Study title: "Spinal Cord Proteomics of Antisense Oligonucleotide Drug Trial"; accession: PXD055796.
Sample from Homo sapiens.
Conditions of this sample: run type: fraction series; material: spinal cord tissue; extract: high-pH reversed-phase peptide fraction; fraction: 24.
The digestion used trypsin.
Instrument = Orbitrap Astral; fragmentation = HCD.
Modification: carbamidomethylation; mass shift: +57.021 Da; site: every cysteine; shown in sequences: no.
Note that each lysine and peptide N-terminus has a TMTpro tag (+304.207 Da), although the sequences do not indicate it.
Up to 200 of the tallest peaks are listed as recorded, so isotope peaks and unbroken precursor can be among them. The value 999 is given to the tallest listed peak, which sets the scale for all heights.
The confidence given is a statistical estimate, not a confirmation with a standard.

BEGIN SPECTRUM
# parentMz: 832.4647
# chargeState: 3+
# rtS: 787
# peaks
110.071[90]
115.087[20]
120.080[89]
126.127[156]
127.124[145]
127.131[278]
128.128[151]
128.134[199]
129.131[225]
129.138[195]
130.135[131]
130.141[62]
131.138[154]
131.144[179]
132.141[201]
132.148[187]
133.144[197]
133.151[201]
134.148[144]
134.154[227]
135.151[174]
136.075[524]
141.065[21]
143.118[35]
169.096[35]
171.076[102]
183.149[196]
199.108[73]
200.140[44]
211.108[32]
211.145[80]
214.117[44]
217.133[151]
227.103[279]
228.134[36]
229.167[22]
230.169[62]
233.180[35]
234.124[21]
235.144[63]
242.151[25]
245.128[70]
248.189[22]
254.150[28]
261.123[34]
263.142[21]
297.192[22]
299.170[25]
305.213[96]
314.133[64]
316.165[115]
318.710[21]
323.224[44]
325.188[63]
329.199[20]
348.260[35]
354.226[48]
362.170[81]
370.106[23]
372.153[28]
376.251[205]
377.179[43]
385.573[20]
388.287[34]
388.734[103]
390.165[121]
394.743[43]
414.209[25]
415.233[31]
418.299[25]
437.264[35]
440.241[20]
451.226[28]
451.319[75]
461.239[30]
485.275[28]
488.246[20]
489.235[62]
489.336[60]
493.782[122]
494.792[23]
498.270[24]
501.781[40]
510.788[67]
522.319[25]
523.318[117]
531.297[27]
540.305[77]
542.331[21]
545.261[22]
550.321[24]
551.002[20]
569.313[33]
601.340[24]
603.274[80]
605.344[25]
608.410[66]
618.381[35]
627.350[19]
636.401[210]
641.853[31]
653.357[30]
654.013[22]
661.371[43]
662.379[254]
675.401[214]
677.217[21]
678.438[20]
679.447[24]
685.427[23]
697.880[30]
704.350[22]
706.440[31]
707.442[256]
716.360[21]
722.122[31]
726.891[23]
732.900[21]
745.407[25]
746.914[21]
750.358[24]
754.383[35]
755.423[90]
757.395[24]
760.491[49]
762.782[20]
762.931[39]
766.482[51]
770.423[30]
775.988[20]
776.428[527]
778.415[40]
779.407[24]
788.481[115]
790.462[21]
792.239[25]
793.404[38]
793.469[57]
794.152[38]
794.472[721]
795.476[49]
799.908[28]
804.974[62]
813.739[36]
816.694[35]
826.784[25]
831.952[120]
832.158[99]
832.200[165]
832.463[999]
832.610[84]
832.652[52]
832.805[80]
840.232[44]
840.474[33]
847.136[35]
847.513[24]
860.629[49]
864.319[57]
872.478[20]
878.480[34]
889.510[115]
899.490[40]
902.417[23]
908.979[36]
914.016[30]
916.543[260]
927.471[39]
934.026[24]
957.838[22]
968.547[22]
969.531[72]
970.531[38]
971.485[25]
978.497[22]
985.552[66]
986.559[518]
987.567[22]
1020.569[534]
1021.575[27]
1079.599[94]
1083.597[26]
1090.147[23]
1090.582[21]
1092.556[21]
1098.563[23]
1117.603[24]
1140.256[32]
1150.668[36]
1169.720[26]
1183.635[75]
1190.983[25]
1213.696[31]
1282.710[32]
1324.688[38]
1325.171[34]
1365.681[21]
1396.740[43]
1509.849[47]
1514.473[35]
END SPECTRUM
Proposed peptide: AFLASPEYVNLPINGN[Ammonia-loss]GK
Estimated probability: 0.70
Runners-up: none
Fragment assignments: 120.080 is F immonium | 126.127 is tag reporter | 127.124 is tag reporter | 127.131 is tag reporter | 128.128 is tag reporter | 128.134 is tag reporter | 129.131 is tag reporter | 129.138 is tag reporter | 130.135 is tag reporter | 130.141 is tag reporter | 131.138 is tag reporter | 131.144 is tag reporter | 132.141 is tag reporter | 132.148 is tag reporter | 133.144 is tag reporter | 133.151 is tag reporter | 134.148 is tag reporter | 134.154 is tag reporter | 135.151 is tag reporter | 136.075 is Y immonium | 183.149 is int. LP-CO | 199.108 is int. PE-CO | 200.140 is int. NL-CO | 211.145 is int. LP | 214.117 is int. VN | 227.103 is int. PE | 228.134 is int. NL | 305.213 is tag ion | 314.133 is int. SPE | 325.188 is int. NLP | 348.260 is a1 | 372.153 is int. PEY-H2O | 376.251 is b1 | 377.179 is int. YVN | 390.165 is int. PEY | 451.319 is y1 | 485.275 is y7-NH3^2 | 489.235 is int. PEYV | 493.782 is y7^2 | 523.318 is b2 | 550.321 is y8^2 | 603.274 is int. PEYVN | 608.410 is a3 | 636.401 is b3 | 662.379 is y4 | 679.447 is a4 | 707.442 is b4 | 716.360 is int. PEYVNL | 766.482 is a5 | 776.428 is y5 | 794.472 is b5 | 795.476 is b5 M+1 | 826.784 is precursor-NH3^3 | 832.463 is precursor^3 | 872.478 is y6-NH3 | 889.510 is y6 | 969.531 is y7-NH3 | 970.531 is y7-NH3 M+1 | 986.559 is y7 | 987.567 is y7 M+1 | 1020.569 is b7 | 1021.575 is b7 M+1 | 1183.635 is b8 | 1213.696 is y9 | 1282.710 is b9 | 1396.740 is b10 | 1509.849 is b11